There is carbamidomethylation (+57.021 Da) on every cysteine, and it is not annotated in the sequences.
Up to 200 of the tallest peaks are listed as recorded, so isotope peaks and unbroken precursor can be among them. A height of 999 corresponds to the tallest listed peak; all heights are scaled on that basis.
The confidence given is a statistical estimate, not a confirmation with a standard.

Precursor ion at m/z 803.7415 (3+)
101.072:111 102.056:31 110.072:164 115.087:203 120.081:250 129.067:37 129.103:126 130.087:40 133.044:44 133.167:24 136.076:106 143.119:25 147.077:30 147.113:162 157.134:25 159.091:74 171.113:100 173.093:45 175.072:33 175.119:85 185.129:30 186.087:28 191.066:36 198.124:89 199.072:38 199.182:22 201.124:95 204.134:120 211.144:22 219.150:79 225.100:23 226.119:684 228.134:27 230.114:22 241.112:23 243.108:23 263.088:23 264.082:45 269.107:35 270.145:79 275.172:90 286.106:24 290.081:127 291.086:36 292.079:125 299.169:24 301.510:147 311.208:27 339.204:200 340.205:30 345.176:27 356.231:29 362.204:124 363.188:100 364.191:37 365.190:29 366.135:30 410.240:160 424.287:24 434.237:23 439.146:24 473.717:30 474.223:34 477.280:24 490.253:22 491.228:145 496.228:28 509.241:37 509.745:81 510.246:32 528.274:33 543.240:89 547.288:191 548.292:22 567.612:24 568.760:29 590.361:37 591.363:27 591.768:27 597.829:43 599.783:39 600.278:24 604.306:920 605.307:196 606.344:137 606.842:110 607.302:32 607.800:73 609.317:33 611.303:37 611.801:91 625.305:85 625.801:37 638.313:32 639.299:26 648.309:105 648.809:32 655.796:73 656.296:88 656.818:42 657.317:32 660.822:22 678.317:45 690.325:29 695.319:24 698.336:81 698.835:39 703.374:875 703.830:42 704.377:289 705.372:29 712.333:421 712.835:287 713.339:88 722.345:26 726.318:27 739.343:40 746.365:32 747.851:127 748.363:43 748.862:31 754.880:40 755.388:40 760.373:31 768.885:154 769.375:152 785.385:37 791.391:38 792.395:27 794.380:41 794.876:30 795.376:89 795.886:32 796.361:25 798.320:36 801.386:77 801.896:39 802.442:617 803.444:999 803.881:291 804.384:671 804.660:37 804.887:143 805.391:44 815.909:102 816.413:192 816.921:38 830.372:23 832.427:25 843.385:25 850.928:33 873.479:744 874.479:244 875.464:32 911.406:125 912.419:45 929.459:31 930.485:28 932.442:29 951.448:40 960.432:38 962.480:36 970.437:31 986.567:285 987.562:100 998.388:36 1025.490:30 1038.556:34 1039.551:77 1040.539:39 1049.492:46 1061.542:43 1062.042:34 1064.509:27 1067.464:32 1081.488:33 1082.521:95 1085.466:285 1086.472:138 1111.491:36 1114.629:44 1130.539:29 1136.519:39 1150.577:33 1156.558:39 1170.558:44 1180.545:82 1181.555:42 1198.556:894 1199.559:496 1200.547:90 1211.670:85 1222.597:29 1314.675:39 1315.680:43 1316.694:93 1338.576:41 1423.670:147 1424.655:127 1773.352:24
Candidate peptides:
  SSIGQSCHLDLPQIAVVGGQSAGK - confident, 99%
Theoretical neutral mass: 2408.2118 Da; Intensity explained: 53%; Backbone bonds with an ion: 16 of 23; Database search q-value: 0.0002; Peptide ends: one end was not made by the enzyme; Order taken from the database: Q5-L9, A15-V16, G19-Q20
Annotated peaks: 604.306 = y7; 1198.556 = b11; 703.374 = y8; 873.479 = y10; 226.119 = int PQ; 1199.559 = b11 M+1; 712.333 = b13^2+; 704.377 = y8 M+1; 712.835 = b13^2+ M+1; 1085.466 = b10; 986.567 = y11; 874.479 = y10 M+1; 339.204 = int LPQ; 605.307 = y7 M+1; 547.288 = y6; 110.072 = imm. H; 147.113 = y1; 410.240 = int PQIA; 768.885 = b14^2+; 1423.670 = b13; 1086.472 = b10 M+1; 606.344 = y13^2+; 129.103 = y1-H2O; 362.204 = y4; 204.134 = y2; 101.072 = imm. Q; 606.842 = y13^2+ M+1; 648.309 = b12^2+; 171.113 = int IG; 987.562 = y11 M+1; 201.124 = int SI; 275.172 = y3; 198.124 = int PQ-CO; 543.240 = b10^2+; 713.339 = b13^2+ M+2; 1211.670 = y13; 1180.545 = b11-H2O; 270.145 = b3-H2O; 173.093 = y4-NH3^2+; 1170.558 = a11; 133.044 = imm. C(cam); 1114.629 = y12; 1061.542 = y21^2+; 597.829 = y13-NH3^2+; 1181.555 = b11-H2O M+1; 703.830 = b13-NH3^2+; 130.087 = y1-NH3; 599.783 = b11^2+; 129.067 = int AG; 1062.042 = y21^2+ M+1; 175.072 = b2; 1067.464 = b10-H2O; 648.809 = b12^2+ M+1; 760.373 = b14-NH3^2+; 970.437 = b9; 340.205 = int LPQ M+1; 147.077 = a2; 185.129 = int IA; 186.087 = int GQ; 345.176 = b4; 639.299 = b12-H2O^2+; 143.119 = int IG-CO; 157.134 = int IA-CO; 243.108 = int GGQ; 548.292 = y6 M+1; 211.144 = int LP

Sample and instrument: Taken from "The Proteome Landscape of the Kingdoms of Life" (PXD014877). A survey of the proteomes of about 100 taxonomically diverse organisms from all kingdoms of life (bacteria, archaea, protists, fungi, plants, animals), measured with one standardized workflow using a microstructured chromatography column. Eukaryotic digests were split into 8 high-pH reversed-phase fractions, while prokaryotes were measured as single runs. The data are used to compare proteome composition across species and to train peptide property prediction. Sample details: organism: Gallus gallus; fraction: high-pH fraction 7. Digestion enzyme: trypsin. These are HCD spectra acquired on Q Exactive.